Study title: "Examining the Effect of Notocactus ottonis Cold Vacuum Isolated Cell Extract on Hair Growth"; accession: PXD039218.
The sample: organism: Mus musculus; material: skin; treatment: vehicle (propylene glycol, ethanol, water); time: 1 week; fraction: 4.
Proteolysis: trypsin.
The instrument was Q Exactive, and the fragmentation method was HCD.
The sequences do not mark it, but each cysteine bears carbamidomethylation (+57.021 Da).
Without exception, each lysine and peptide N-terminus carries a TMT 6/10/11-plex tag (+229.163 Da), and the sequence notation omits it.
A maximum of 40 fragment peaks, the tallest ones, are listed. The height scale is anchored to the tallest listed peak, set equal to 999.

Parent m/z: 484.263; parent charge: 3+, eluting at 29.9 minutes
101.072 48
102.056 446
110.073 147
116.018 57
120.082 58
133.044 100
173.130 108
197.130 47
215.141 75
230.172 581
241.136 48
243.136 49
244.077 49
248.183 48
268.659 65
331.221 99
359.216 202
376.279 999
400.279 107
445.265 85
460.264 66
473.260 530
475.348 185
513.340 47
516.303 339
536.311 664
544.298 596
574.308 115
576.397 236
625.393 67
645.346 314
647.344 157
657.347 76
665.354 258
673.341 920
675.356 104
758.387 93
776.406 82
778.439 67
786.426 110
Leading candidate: ENAELECK
Confidence: 99%
PTMs: only the fixed ones
Monoisotopic mass: 1449.7539 Da
Bond coverage: 7 of 7
Order not shown by the fragments: none
Fragment annotation: 376.279 [y1+], 673.341 [b4+], 536.311 [y2+], 544.298 [b3+], 230.172 [cleaved tag], 473.260 [b2+], 102.056 [Imm-E], 516.303 [a3+], 645.346 [a4+], 665.354 [y3+], 359.216 [b1+], 647.344 [y3-H2O+], 786.426 [b5+], 133.044 [Imm-C(cam)], 331.221 [a1+], 445.265 [a2+], 215.141 [internal EL-CO], 778.439 [y4+], 268.659 [y2++], 243.136 [internal EL]